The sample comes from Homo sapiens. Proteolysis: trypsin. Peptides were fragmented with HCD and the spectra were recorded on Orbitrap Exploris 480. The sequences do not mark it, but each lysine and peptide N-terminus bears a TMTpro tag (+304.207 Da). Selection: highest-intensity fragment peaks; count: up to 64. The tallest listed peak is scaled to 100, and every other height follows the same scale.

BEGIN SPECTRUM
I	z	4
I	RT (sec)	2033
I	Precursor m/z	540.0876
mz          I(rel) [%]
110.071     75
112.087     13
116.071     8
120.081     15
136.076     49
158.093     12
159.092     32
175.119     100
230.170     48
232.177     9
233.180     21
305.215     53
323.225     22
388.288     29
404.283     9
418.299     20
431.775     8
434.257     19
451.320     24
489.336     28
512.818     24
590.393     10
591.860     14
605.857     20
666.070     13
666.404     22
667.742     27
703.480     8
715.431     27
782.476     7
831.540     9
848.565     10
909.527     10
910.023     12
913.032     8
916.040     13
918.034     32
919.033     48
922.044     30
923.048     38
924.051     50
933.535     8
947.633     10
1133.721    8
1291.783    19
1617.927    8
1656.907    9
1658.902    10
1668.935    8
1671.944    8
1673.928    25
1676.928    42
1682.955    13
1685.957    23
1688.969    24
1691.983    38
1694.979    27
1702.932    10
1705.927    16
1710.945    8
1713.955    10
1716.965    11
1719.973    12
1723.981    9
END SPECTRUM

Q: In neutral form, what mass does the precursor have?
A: In daltons, 2156.321, from (m/z − 1.00728) × 4.

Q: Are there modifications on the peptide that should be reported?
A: Negative.

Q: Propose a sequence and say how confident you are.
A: EKGTWVQLKR, near certain, 99%

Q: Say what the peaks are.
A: 175.119 = y1, 848.565 = y4, 947.633 = y5, 1133.721 = y6, 1291.783 = y8, 431.775 = y9 4+, 434.257 = b1, 512.818 = b4 2+, 605.857 = b5 2+, 158.093 = y1-NH3, 590.393 = y2-NH3, 703.480 = y3-NH3, 831.540 = y4-NH3, 112.087 = imm R-NH3, 159.092 = imm W, 305.215 = tag ion